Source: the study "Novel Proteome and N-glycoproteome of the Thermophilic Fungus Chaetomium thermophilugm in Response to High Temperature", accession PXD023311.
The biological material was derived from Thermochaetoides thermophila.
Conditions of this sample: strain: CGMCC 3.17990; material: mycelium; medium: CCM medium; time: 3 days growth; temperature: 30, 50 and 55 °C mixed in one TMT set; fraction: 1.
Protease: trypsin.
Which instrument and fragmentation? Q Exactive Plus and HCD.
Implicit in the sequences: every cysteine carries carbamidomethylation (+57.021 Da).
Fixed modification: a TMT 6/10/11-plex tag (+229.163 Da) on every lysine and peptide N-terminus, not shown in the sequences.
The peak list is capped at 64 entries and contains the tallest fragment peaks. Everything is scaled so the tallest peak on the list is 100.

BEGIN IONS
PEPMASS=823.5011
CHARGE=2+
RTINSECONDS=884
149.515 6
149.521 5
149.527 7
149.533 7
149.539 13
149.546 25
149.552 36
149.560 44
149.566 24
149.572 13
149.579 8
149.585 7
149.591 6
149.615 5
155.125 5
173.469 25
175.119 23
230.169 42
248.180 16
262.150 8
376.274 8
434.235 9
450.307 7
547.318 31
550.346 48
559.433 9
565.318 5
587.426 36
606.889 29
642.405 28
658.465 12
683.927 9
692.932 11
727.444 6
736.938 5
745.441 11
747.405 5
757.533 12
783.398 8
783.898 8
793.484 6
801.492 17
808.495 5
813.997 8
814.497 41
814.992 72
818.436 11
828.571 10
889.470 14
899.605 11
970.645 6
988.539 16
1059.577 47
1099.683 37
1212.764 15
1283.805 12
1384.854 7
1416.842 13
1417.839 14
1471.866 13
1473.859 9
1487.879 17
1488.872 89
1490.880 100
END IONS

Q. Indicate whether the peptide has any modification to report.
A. No, nothing to report.

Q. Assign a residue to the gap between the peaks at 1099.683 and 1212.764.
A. A gap of 113.081 fits leucine or isoleucine (L/I), residue mass 113.084.

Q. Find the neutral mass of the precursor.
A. Multiplying (m/z − 1.00728) by 2 gives a neutral mass of 1644.988 Da.

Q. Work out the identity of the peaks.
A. {"175.119": "y1", "230.169": "tag ion", "262.150": "y2", "434.235": "y4", "547.318": "y5", "550.346": "b7(2+)", "559.433": "a1", "587.426": "b1", "606.889": "b8(2+)", "642.405": "b9(2+)", "658.465": "b2", "683.927": "b10-H2O(2+)", "692.932": "b10(2+)", "727.444": "b11-H2O(2+)", "747.405": "y7", "757.533": "b3", "814.497": "prec-H2O(2+)", "814.992": "prec-NH3(2+)", "818.436": "y8", "828.571": "b4", "889.470": "y9", "899.605": "b5", "970.645": "b6", "988.539": "y10", "1059.577": "y11", "1099.683": "b7", "1212.764": "b8", "1283.805": "b9", "1384.854": "b10"}

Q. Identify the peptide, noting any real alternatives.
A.
- KAVAAAEIATSR 0.99

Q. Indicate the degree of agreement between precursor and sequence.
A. The error is -3.2 ppm relative to the theoretical m/z of 823.5037.

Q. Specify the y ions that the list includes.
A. y1, y2, y4, y5, y7, y8, y9, y10 and y11.